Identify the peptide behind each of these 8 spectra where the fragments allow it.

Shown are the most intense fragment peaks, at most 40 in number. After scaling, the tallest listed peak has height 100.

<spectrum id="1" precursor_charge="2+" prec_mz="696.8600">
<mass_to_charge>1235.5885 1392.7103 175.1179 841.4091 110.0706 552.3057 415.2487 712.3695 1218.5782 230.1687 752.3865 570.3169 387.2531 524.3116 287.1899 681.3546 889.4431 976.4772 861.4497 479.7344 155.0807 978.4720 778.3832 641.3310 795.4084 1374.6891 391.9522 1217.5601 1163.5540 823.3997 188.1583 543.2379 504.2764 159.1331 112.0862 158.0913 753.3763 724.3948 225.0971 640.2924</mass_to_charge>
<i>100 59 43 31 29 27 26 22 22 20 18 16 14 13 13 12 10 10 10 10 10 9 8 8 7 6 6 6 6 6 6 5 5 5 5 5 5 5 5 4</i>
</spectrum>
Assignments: [(175.1179, "y1"), (504.2764, "y4"), (641.3310, "y5"), (712.3695, "y6"), (841.4091, "y7"), (978.4720, "y8"), (287.1899, "b1"), (415.2487, "b2"), (552.3057, "b3"), (681.3546, "b4"), (752.3865, "b5"), (889.4431, "b6"), (976.4772, "b7"), (158.0913, "y1-NH3"), (823.3997, "y7-H2O"), (479.7344, "b7-H2O 2+"), (387.2531, "a2"), (524.3116, "a3"), (724.3948, "a5"), (861.4497, "a6"), (1392.7103, "precursor"), (225.0971, "int. HS"), (110.0706, "immonium H"), (112.0862, "immonium R-NH3"), (230.1687, "tag ion")]
Proposed sequence: (+229.16)-GQHQ(+0.98)AHSLER (confidence 99%)

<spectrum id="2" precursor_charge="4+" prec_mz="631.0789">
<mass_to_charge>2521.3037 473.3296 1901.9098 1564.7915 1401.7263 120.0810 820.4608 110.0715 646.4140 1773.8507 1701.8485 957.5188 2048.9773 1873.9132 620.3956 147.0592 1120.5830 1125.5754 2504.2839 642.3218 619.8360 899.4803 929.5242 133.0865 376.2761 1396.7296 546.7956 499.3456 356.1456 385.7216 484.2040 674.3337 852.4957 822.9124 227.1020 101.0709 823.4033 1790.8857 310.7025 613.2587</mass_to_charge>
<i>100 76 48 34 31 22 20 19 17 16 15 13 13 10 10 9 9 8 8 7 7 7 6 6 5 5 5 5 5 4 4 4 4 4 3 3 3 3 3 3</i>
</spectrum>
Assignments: [(376.2761, "y1"), (473.3296, "y2"), (620.3956, "y3"), (310.7025, "y3 2+"), (899.4803, "y5"), (1125.5754, "y7"), (619.8360, "y8 2+"), (1401.7263, "y9"), (1564.7915, "y10"), (1701.8485, "y11"), (499.3456, "b3"), (646.4140, "b4"), (820.4608, "b5"), (957.5188, "b6"), (1120.5830, "b7"), (642.3218, "b8 2+"), (1396.7296, "b9"), (1773.8507, "b12"), (1901.9098, "b13"), (2048.9773, "b14"), (929.5242, "a6"), (1873.9132, "a13"), (2521.3037, "precursor"), (227.1020, "int. PE"), (101.0709, "immonium Q"), (110.0715, "immonium H"), (120.0810, "immonium F")]
Proposed sequence: (+229.16)-VLGFC(+71.04)HYYLPEEQFPK(+229.16), carrying a sodium ion in place of a proton (+21.982 Da) at an undetermined site (confidence 90%)

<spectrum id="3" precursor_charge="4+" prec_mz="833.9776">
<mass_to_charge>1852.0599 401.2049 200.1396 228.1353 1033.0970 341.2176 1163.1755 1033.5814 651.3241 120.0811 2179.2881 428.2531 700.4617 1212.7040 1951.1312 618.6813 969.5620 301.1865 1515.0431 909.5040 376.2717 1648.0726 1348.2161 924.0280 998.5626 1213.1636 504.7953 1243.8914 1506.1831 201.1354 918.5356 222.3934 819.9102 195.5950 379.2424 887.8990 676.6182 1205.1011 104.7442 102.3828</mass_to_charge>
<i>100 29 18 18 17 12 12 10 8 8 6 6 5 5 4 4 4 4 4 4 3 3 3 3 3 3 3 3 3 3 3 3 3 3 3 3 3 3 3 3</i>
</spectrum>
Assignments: [(376.2717, "y1"), (700.4617, "y4"), (1852.0599, "y12"), (1951.1312, "y13"), (1033.0970, "y14 2+"), (1163.1755, "y16 2+"), (1212.7040, "y17 2+"), (228.1353, "b2"), (341.2176, "b3"), (428.2531, "b4"), (909.5040, "b9"), (200.1396, "a2"), (120.0811, "immonium F")]
Proposed sequence: NLISPDLGVVFLNVPENLK(+229.16)DPEPNIK(+229.16) (confidence 90%)

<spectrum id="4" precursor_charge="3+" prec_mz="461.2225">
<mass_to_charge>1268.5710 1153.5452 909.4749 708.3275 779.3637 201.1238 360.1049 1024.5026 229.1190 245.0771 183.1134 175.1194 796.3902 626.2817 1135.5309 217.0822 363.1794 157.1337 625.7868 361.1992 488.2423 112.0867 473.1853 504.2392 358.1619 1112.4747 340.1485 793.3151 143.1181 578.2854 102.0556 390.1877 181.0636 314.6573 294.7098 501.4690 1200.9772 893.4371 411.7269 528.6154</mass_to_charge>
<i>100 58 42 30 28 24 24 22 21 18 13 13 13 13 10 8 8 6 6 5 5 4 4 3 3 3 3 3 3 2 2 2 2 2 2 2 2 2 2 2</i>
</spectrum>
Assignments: [(175.1194, "y1"), (363.1794, "y5 2+"), (796.3902, "y6"), (909.4749, "y7"), (1024.5026, "y8"), (1153.5452, "y9"), (1268.5710, "y10"), (229.1190, "b2"), (358.1619, "b3"), (473.1853, "b4"), (488.2423, "y3-NH3"), (708.3275, "y5-NH3"), (779.3637, "y6-NH3"), (390.1877, "y6-NH3 2+"), (504.2392, "y8-NH3 2+"), (1135.5309, "y9-H2O"), (625.7868, "y10-H2O 2+"), (626.2817, "y10-NH3 2+"), (340.1485, "b3-H2O"), (201.1238, "a2"), (217.0822, "int. DE-CO"), (245.0771, "int. DE"), (360.1049, "int. DED"), (102.0556, "immonium E"), (112.0867, "immonium R-NH3")]
Proposed sequence: LDEDLAGYC(+71.04)RR (confidence 99%)

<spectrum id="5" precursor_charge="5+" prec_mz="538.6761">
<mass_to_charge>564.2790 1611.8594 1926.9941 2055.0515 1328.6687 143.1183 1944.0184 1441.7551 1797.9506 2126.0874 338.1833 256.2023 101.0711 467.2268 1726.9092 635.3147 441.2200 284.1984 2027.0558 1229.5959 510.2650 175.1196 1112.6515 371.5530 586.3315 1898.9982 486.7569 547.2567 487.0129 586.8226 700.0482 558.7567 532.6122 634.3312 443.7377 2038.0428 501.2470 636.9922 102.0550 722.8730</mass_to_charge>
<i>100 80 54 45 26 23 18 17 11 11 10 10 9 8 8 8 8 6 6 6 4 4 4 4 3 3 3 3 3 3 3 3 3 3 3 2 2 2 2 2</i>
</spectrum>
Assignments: no assignments
Proposed sequence: unknown

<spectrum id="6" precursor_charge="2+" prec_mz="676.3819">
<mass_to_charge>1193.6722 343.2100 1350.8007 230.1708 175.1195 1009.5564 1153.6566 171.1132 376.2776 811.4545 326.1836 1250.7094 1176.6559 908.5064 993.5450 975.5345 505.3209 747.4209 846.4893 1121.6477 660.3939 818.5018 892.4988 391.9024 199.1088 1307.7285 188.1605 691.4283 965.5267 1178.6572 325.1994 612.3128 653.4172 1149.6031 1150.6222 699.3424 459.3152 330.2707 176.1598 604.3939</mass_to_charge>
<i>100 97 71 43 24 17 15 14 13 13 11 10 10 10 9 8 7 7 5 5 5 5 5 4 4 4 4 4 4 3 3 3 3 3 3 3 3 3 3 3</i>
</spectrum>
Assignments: [(175.1195, "y1"), (343.2100, "y3"), (612.3128, "y6"), (699.3424, "y7"), (1153.6566, "y9"), (1250.7094, "y10"), (199.1088, "b2"), (653.4172, "b4"), (1009.5564, "b8"), (325.1994, "y3-H2O"), (326.1836, "y3-NH3"), (171.1132, "a2"), (811.4545, "int. PK(+229.16)SPGD"), (230.1708, "tag ion")]
Proposed sequence: TPPK(+229.16)SPGDPAR (confidence 99%)

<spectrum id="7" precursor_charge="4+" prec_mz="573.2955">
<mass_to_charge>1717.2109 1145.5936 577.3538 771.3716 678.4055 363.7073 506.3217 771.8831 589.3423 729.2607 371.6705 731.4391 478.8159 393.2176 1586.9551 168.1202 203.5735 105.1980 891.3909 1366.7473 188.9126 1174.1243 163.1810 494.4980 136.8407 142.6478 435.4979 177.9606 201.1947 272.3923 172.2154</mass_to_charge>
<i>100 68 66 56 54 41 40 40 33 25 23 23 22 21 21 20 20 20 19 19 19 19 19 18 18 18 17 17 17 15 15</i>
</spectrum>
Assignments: [(589.3423, "y5"), (363.7073, "y6 2+"), (506.3217, "b2"), (577.3538, "b3"), (678.4055, "b4"), (731.4391, "b5-H2O")]
Proposed sequence: (+229.16)-YLATASTM(+15.99)DHARHGFLPR at M+1 (confidence 50%)

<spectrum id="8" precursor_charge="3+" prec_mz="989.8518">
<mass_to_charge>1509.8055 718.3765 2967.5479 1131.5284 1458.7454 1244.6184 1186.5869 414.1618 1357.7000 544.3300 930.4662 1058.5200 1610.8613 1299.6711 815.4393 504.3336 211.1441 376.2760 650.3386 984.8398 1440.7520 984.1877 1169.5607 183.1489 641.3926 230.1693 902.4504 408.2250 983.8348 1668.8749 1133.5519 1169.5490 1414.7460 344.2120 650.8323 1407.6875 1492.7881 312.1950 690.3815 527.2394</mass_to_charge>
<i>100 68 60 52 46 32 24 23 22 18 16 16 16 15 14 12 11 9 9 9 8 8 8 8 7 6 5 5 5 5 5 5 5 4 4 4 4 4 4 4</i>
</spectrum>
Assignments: [(376.2760, "y1"), (504.3336, "y2"), (641.3926, "y3"), (408.2250, "y4 2+"), (930.4662, "y5"), (1058.5200, "y6"), (1186.5869, "y7"), (1299.6711, "y8"), (650.3386, "y8 2+"), (1509.8055, "y10"), (1610.8613, "y11"), (344.2120, "b1"), (544.3300, "b3"), (718.3765, "b4"), (815.4393, "b5"), (902.4504, "b6"), (1131.5284, "b9"), (1244.6184, "b10"), (1357.7000, "b11"), (1458.7454, "b12"), (1668.8749, "b14"), (1169.5607, "y7-NH3"), (1492.7881, "y10-NH3"), (1440.7520, "b12-H2O"), (690.3815, "a4"), (984.1877, "precursor-NH3 3+"), (2967.5479, "precursor"), (183.1489, "int. PL-CO"), (211.1441, "int. PL"), (414.1618, "int. PSGGN(+0.98)"), (230.1693, "tag ion")]
Proposed sequence: (+229.16)-NSLC(+71.04)PSGGN(+0.98)ILTPLLQQDC(+71.04)HQK(+229.16) (confidence 98%)

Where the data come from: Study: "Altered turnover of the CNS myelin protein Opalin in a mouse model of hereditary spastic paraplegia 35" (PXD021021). Derived from Mus musculus. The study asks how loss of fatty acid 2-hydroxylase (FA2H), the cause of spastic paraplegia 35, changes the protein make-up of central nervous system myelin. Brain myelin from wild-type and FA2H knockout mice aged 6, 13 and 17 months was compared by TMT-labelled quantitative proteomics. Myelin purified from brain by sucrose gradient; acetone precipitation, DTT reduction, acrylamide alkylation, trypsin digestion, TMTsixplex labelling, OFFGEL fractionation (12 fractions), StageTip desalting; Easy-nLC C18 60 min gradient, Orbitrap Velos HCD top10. The peptides come from proteins digested with trypsin. Instrument: LTQ Orbitrap Velos. Peaks come from MaxQuant's processed lists, in which most multiply charged fragments are given as 1+.